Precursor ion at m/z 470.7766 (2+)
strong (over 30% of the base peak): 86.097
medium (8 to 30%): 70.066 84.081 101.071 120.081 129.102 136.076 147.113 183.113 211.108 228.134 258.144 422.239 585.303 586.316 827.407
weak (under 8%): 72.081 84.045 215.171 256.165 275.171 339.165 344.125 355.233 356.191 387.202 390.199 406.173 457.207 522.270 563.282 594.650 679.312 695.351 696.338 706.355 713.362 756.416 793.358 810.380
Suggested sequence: IAAVPVENK, probability 0.75
Annotation: 86.097 = imm(L/I), 129.102 = y1-H2O, 70.066 = imm(P), 147.113 = y1, 586.316 = y5, 84.081 = imm(K-NH3), 256.165 = b3, 72.081 = imm(V), 84.045 = imm(E-H2O), 390.199 = y3, 756.416 = y7, 355.233 = b4
Another precursor seems to contribute: LNQYFQK, charge 2, m/z 470.75; its peaks: 228.134 = b2, 275.171 = y2, 356.191 = b3, 422.239 = y3, 585.303 = y4, 713.362 = y5, 827.407 = y6

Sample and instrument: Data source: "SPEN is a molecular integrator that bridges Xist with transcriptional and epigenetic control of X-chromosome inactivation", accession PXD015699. The sample analysed here came from Mus musculus. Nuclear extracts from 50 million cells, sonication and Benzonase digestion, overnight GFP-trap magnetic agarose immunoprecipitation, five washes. Conditions of this sample: material: nuclear extract; extract: GFP-trap immunoprecipitate. Proteins were digested with trypsin. Run on Q Exactive HF-X, fragmented with HCD.